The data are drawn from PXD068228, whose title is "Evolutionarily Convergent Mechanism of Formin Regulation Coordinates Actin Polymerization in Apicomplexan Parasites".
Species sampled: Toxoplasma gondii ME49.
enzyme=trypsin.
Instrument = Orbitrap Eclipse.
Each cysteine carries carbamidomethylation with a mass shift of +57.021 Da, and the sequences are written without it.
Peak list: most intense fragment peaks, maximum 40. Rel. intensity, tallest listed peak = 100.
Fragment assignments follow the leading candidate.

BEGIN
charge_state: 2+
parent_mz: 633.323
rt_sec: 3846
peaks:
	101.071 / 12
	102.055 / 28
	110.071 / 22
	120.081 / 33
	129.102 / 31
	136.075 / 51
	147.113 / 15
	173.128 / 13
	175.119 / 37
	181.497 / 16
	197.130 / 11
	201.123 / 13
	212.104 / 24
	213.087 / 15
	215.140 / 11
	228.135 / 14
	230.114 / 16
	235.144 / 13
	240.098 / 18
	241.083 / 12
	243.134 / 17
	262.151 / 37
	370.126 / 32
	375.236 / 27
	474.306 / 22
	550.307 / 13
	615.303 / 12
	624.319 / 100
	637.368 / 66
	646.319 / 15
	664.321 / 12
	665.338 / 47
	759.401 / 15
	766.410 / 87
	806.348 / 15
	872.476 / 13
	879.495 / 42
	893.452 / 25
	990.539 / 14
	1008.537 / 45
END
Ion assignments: y1 = 175.119 | y2 = 262.151 | y3 = 375.236 | y4 = 474.306 | y5 = 637.368 | y6 = 766.410 | y7 = 879.495 | y8 = 1008.537 | b2-H2O = 240.098 | b2-NH3 = 241.083 | b3-NH3 = 370.126 | a1 = 101.071 | a2 = 230.114 | precursor-H2O++ = 624.319 | int LS-CO = 173.128 | int LS = 201.123 | int EL-CO = 215.140 | int EL = 243.134 | immonium E = 102.055 | immonium Y = 136.075
Peptide: QEELEYVLSR
Confidence in the match: 99%
Mods: none
Molecular formula: C55H88N14O20
Calculated mass: 1264.6299 Da
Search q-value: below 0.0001
Taxon: Toxoplasma gondii
Measured neutral mass: 1264.631 Da
Order not fixed by the main ion series: Q1-E2